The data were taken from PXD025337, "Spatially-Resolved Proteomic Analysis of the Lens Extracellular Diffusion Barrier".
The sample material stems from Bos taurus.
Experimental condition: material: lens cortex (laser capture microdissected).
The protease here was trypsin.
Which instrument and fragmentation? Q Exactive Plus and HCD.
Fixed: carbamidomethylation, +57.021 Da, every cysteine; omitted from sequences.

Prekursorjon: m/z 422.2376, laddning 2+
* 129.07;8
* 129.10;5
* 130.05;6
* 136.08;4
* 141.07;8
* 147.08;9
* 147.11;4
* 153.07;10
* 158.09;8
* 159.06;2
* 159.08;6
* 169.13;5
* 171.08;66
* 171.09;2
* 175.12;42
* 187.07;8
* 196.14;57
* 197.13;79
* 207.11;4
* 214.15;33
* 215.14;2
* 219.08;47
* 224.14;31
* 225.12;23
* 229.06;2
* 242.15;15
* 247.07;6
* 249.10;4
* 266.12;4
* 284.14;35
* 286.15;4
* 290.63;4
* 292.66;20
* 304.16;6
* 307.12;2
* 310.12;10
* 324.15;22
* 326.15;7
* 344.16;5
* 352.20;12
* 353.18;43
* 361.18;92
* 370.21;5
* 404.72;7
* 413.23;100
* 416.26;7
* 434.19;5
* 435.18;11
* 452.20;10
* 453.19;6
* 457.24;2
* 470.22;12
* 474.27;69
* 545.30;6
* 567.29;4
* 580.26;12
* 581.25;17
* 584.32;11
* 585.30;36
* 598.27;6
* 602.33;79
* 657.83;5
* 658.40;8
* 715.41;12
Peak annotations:
  175.12 y1
  304.16 y2
  361.18 y3
  474.27 y4
  602.33 y5
  715.41 y6
  242.15 b2
  370.21 b3
  158.09 y1-NH3
  286.15 y2-H2O
  344.16 y3-NH3
  457.24 y4-NH3
  584.32 y5-H2O
  585.30 y5-NH3
  292.66 y5-H2O(2+)
  224.14 b2-H2O
  225.12 b2-NH3
  352.20 b3-H2O
  353.18 b3-NH3
  214.15 a2
  413.23 precursor-H2O(2+)
  159.08 internal-GE-CO
  187.07 internal-GE
Peptide matches: {"QLQLGER": "high, 99%"}
Error: -0.4 ppm
Matched intensity: 55%
Cleavages seen: 6 of 6
Protein: Plectin (PLEC, A0A3Q1MRS3)
Observed mass: 842.461 Da
Stretches of unproven order: none